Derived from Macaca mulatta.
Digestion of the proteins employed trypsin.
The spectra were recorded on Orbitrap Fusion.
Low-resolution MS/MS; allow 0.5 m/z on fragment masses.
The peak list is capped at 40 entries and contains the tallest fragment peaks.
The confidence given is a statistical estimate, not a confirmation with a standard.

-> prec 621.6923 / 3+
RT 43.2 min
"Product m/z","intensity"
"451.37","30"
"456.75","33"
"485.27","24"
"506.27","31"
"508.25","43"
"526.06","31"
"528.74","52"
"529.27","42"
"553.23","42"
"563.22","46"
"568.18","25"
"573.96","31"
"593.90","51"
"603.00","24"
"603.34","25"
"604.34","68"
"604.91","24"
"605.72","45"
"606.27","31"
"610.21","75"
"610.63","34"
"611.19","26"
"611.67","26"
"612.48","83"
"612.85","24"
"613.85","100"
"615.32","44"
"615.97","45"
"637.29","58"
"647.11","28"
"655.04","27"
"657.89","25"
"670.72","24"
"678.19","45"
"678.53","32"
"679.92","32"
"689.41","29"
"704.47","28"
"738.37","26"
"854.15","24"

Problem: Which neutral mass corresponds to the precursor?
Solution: 1862.055 Da, where the mass equals 3 times (m/z − 1.00728).

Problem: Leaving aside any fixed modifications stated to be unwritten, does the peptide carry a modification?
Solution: Yes. Modification list: a TMTpro tag on the N-terminus and a TMTpro tag on K11.

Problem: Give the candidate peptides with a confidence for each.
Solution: (tmtpro)-HQTVLQNTEGK(tmtpro) [99%]

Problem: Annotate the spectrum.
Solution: b8++ (613.85); y3 (637.29); b7++ (563.22); b9++ (678.19); precursor-H2O+++ (615.97); y2 (508.25); b6++ (506.27); y1 (451.37); y9++ (647.11); y4 (738.37); b8-H2O++ (604.91)

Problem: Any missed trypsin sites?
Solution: Missed sites: 0.

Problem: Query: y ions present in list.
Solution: y1, y2, y3, y4 and y9.

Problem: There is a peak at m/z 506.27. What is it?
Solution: At m/z 506.27: b6++, corresponding to the first 6 residues (HQTVLQ), charge 2+.

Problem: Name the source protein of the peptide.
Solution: Serotransferrin (TF, F7DHR8), residues 554 to 564.